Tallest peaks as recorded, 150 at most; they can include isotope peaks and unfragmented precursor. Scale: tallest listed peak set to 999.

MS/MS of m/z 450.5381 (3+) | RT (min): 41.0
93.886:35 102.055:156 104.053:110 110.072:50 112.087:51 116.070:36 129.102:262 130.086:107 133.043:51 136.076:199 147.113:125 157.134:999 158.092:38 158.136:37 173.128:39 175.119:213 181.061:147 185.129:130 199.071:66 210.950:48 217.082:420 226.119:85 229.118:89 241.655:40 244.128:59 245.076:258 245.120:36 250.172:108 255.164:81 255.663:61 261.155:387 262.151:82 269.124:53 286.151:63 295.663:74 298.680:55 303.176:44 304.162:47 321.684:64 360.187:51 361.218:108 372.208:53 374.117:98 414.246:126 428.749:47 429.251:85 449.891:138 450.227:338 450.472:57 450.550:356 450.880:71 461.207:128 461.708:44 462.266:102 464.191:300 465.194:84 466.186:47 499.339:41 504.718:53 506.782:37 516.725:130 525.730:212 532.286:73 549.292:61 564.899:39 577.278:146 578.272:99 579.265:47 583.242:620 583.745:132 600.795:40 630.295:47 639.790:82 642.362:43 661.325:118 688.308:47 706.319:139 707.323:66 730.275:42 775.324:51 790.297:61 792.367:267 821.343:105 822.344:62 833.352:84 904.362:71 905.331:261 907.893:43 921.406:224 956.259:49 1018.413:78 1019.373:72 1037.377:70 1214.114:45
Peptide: ALDEEMERDNK, 0.99
Formula: C53H88N16O23S | Monoisotopic mass: 1348.5929 Da | Precursor mass error: -0.3 ppm | Backbone bonds with an ion: 9 of 10 | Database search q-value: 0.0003 | Observed mass: 1348.592 Da | Order not shown by the fragments: R8-D9
Fragment matches: immonium E = 102.055 | immonium M = 104.053 | immonium R-NH3 = 112.087 | y1-H2O = 129.102 | y1-NH3 = 130.086 | y1 = 147.113 | a2 = 157.134 | a2 13C = 158.136 | b2 = 185.129 | y2-NH3 = 244.128 | y2 = 261.155 | internal-DEE = 374.117 | y7++ = 461.207 | y7++ 13C = 461.708 | y8-H2O++ = 516.725 | y8++ = 525.730 | y4 = 532.286 | y9++ = 583.242 | y9++ 13C = 583.745 | y10++ = 639.790 | y5 = 661.325 | y6 = 792.367 | y7 = 921.406

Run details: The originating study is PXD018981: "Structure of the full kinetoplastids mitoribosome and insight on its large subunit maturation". The study's record names Leishmania tarentolae and Trypanosoma cruzi cruzi. Proteins precipitated in cold ammonium acetate/methanol, digested with trypsin, analysed by nanoLC-MS/MS on a Q Exactive Plus with EASY-nanoLC 1000, label-free. The protease here was trypsin.